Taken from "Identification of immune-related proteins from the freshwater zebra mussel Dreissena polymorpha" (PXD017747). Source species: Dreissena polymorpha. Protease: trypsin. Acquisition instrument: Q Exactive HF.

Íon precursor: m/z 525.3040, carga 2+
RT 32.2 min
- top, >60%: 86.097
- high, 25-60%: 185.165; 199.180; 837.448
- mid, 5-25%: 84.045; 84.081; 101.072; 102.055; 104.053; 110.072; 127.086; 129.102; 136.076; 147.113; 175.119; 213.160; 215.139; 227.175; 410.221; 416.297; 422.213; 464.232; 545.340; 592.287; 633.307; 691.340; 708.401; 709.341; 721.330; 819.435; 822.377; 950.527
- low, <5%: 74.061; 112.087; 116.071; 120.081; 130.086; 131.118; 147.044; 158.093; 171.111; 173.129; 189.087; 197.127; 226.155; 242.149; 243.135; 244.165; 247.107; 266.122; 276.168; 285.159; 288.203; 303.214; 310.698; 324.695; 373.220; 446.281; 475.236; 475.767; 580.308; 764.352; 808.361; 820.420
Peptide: VLEYELRK, probability 99%
Mods: none
Molecular formula: C48H80N12O14
Matched intensity: 61%
Taxon: Dreissena polymorpha
Precursor neutral mass: 1048.593 Da
Residues the ladder does not order: none
Identified fragments: y1 147.113; y2 303.214; y3 416.297; y4 545.340; y5 708.401; y6 837.448; y7 950.527; y7^2+ 475.767; b2 213.160; y1-H2O 129.102; y1-NH3 130.086; y6-H2O 819.435; y6-NH3 820.420; y6-H2O^2+ 410.221; a2 185.165; LE-CO internal 215.139; LE internal 243.135; Imm-E-H2O 84.045; Imm-K-NH3 84.081; Imm-L/I 86.097; Imm-E 102.055; Imm-R-NH3 112.087; Imm-Y 136.076